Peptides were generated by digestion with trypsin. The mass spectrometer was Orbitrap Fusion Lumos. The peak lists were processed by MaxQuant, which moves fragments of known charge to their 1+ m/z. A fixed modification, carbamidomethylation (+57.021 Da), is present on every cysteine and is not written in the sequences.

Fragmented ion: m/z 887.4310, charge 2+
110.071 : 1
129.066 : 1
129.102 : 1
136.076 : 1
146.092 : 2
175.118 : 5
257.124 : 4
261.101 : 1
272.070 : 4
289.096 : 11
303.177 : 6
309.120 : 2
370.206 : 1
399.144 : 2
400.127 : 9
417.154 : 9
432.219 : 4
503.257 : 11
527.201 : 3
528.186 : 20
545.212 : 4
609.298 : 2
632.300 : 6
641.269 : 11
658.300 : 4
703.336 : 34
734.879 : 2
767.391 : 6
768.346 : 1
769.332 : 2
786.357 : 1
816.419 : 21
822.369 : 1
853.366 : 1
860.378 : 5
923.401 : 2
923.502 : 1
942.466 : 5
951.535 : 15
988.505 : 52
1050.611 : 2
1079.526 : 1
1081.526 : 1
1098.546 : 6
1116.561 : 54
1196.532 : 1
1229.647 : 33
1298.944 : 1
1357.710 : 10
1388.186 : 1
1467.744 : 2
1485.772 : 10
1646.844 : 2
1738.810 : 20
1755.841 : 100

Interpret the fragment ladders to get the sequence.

The 2+ precursor ion, m/z 887.4310, has neutral mass 1772.847 Da.

The y-ion series, read from the C-terminus, with a start of 19.018 (water plus a proton):
y1 175.118: +156.100 = R
y2 303.177: +128.059 = Q
y3 432.219: +129.042 = E
y4 503.257: +71.038 = A
y5 632.300: +129.043 = E
y6 703.336: +71.036 = A
y7 816.419: +113.083 = L/I
y9 988.505: +172.086 = a gap consistent with A + T
y10 1116.561: +128.056 = Q
y11 1229.647: +113.086 = L/I
y12 1357.710: +128.063 = Q
y13 1485.772: +128.062 = Q
Intact peptide (MH+) less the final y ion: 288.08 = a gap consistent with C(+57.02) + Q

The b series goes from the N-terminus, and its starting value is a proton (1.007):
b2 289.096: +288.089 = a gap consistent with C(+57.02) + Q
b3 417.154: +128.058 = Q
b4 545.212: +128.058 = Q
b5 658.300: +113.088 = L/I
b6 786.357: +128.057 = Q

Sequence with mass gaps: (288.089 Da)QQLQ(172.086 Da)LAEAEQR. Mass does not tell L from I, so L stands for either.

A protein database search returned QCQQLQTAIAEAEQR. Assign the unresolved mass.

288.089 = QC[Carbamidomethyl] (calculated 288.089)
172.086 = TA (calculated 172.085)
Peptide mass: 1772.848 Da (calculated).

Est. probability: 99%
Annotation:
ion	m/z
y1	175.12
internal QQ	257.12
a2	261.10
b2-NH3	272.07
b2	289.10
y2	303.18
internal QQL	370.21
b3-H2O	399.14
b3-NH3	400.13
b3	417.15
y3	432.22
y4	503.26
b4-H2O	527.20
b4-NH3	528.19
b4	545.21
y5	632.30
b5-NH3	641.27
b5	658.30
y6	703.34
y13-NH3^2+	734.88
b6-H2O	768.35
b6-NH3	769.33
b6	786.36
y7	816.42
y9	988.51
y10-H2O	1098.55
y10	1116.56
y11	1229.65
y12	1357.71
y13-H2O	1467.74
y13	1485.77